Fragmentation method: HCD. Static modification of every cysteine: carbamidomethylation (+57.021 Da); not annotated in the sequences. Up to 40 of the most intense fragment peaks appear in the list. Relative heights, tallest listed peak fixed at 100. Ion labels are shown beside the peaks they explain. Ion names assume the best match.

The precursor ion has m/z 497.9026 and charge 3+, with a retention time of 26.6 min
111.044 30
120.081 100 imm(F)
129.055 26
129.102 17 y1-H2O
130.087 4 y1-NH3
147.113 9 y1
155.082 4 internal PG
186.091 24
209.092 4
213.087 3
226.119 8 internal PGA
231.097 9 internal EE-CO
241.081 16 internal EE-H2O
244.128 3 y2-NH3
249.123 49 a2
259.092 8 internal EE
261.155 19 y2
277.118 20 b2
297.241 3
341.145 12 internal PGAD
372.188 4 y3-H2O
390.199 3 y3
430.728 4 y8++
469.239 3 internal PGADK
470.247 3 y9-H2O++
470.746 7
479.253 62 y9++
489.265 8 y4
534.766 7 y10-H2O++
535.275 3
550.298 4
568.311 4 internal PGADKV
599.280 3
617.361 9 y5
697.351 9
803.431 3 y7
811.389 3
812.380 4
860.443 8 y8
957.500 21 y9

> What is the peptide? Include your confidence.
FEEEPGADKVENK
Chance of being right: 0.99
Runners-up: none close

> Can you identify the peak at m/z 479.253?
m/z 479.253: y9++, the last 9 residues (PGADKVENK), charge 2+.